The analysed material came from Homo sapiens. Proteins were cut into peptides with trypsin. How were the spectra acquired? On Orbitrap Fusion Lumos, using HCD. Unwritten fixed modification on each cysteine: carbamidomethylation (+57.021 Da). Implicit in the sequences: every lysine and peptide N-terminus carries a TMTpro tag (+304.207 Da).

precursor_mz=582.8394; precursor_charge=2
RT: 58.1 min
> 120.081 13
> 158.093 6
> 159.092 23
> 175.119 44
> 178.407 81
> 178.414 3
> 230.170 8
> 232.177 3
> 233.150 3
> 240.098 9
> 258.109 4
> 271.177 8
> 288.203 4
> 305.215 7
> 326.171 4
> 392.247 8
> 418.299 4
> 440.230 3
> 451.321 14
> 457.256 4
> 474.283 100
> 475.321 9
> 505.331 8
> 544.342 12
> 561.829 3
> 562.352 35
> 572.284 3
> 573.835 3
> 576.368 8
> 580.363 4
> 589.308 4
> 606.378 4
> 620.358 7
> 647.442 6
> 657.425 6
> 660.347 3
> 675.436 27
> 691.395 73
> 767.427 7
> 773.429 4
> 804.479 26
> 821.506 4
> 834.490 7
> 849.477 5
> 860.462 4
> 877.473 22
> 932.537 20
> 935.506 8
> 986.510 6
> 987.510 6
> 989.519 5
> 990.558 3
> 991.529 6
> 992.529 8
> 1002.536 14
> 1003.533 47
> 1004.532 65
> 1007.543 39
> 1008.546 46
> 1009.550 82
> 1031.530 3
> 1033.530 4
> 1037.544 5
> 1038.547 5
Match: SIADWLR
Confidence: high, 99%
PTMs: only the fixed ones
Formula: C47[13C]7H86N12[15N]2O14
Precursor mass error: +1.6 ppm
Explained intensity: 33%
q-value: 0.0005
Protein's organism: Homo sapiens
Neutral mass: 1163.664 Da
Assignments:
> 120.081 13 = n/a
> 158.093 6 = y1-NH3
> 159.092 23 = imm. W
> 175.119 44 = y1
> 178.407 81 = n/a
> 178.414 3 = n/a
> 230.170 8 = n/a
> 232.177 3 = n/a
> 233.150 3 = n/a
> 240.098 9 = n/a
> 258.109 4 = n/a
> 271.177 8 = y2-NH3
> 288.203 4 = y2
> 305.215 7 = whole tag
> 326.171 4 = n/a
> 392.247 8 = b1
> 418.299 4 = n/a
> 440.230 3 = n/a
> 451.321 14 = n/a
> 457.256 4 = y3-NH3
> 474.283 100 = y3
> 475.321 9 = n/a
> 505.331 8 = b2
> 544.342 12 = n/a
> 561.829 3 = n/a
> 562.352 35 = n/a
> 572.284 3 = y4-NH3
> 573.835 3 = p-H2O++
> 576.368 8 = b3
> 580.363 4 = n/a
> 589.308 4 = y4
> 606.378 4 = n/a
> 620.358 7 = n/a
> 647.442 6 = n/a
> 657.425 6 = n/a
> 660.347 3 = y5
> 675.436 27 = n/a
> 691.395 73 = b4
> 767.427 7 = n/a
> 773.429 4 = y6
> 804.479 26 = n/a
> 821.506 4 = n/a
> 834.490 7 = n/a
> 849.477 5 = a5
> 860.462 4 = n/a
> 877.473 22 = b5
> 932.537 20 = n/a
> 935.506 8 = n/a
> 986.510 6 = n/a
> 987.510 6 = n/a
> 989.519 5 = n/a
> 990.558 3 = b6
> 991.529 6 = n/a
> 992.529 8 = n/a
> 1002.536 14 = n/a
> 1003.533 47 = n/a
> 1004.532 65 = n/a
> 1007.543 39 = n/a
> 1008.546 46 = n/a
> 1009.550 82 = n/a
> 1031.530 3 = n/a
> 1033.530 4 = n/a
> 1037.544 5 = n/a
> 1038.547 5 = n/a